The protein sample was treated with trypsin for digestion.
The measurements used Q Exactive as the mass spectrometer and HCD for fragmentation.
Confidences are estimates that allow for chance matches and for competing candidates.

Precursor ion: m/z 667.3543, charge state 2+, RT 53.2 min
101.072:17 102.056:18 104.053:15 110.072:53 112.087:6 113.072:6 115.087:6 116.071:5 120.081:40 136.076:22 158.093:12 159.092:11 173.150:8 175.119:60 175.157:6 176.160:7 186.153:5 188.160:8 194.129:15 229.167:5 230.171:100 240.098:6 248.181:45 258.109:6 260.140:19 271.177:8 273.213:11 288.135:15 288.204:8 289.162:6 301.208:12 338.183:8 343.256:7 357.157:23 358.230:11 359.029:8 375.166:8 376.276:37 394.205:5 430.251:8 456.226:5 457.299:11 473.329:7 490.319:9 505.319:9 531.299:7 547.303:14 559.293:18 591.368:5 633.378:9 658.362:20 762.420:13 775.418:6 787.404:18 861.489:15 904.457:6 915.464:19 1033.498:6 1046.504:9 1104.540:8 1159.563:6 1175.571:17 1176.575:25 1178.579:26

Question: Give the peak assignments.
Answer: imm(Q) 101.072 | imm(E) 102.056 | imm(M) 104.053 | imm(R-NH3) 112.087 | y1-NH3 158.093 | y1 175.119 | whole tag 230.171 | y2-NH3 271.177 | a1 273.213 | y2 288.204 | b1 301.208 | b2 430.251 | a3 531.299 | y4 547.303 | b3 559.293 | b4 658.362 | y6 775.418 | b5 787.404 | y7 904.457 | b6 915.464 | y8 1033.498 | b7 1046.504

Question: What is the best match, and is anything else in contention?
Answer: [TMT6plex]-AEEVEQMIR (very high, 99%)